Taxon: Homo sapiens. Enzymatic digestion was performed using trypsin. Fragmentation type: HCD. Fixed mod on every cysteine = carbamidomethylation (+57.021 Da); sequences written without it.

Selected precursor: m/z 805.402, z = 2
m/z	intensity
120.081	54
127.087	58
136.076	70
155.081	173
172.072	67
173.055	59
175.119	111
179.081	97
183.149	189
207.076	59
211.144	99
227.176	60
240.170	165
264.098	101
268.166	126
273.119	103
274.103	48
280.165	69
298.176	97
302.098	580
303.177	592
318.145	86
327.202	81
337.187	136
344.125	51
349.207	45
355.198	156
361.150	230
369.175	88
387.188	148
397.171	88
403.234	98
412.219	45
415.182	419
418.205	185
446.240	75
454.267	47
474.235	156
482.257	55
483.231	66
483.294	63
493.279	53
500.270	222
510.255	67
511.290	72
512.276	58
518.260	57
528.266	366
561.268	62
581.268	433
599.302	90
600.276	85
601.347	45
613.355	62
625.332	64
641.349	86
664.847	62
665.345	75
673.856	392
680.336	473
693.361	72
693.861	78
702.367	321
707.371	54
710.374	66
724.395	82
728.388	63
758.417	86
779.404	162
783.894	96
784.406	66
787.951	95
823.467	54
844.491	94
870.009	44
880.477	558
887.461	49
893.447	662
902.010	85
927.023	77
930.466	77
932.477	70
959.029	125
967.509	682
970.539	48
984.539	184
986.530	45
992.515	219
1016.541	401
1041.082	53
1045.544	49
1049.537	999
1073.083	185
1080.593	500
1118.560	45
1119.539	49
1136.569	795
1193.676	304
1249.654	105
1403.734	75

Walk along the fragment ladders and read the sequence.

Precursor m/z 805.402, charge 2+, neutral mass 1608.789 Da.

In the y series, reading runs from the C-terminus and begins at water plus a proton (19.018):
y1 175.119: +156.101 = R
y2 303.177: +128.058 = Q
y3 418.205: +115.028 = D
y4 581.268: +163.063 = Y
y5 680.336: +99.068 = V
y6 779.404: +99.068 = V
y7 893.447: +114.043 = N
y8 992.515: +99.068 = V
y9 1049.537: +57.022 = G
y10 1136.569: +87.032 = S
y11 1249.654: +113.085 = L/I
y13 1403.734: +154.080 = a gap (could be G + P, in either order)
Taking the last y ion from MH+ leaves 206.06 = Y with the terminal +43.01

The b-ion series, read from the N-terminus, with a start of 1.007 (one proton):
b1 207.076: +206.069 = Y with the terminal +43.01
b2 264.098: +57.022 = G
b3 361.150: +97.052 = P
b4 474.235: +113.085 = L/I
b5 561.268: +87.033 = S
b(n) 930.466: +369.198 = a stretch of undetermined residues

It matches [+43.0058]-YGPLSGVNVVYDQR, which is 1608.790 Da by calculation. These steps cannot tell L from I.

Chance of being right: 0.99
Assignments:
int GP-CO: 127.087
immonium Y: 136.076
int GP: 155.081
y1: 175.119
a1: 179.081
int PL-CO: 183.149
b1: 207.076
int PL: 211.144
b2: 264.098
int GPL: 268.166
int PLS-H2O: 280.165
int PLS: 298.176
y2: 303.177
int GPLS: 355.198
b3: 361.150
y3: 418.205
a4: 446.240
int PLSGV: 454.267
b4: 474.235
b5: 561.268
y4: 581.268
b6-H2O: 600.276
y11 2+: 625.332
y12-H2O 2+: 664.847
y12-NH3 2+: 665.345
y12 2+: 673.856
y5: 680.336
y13-H2O 2+: 693.361
y13-NH3 2+: 693.861
y13 2+: 702.367
y6: 779.404
y7: 893.447
b9: 930.466
y8: 992.515
y9: 1049.537
y10-H2O: 1118.560
y10-NH3: 1119.539
y10: 1136.569
y11: 1249.654
y13: 1403.734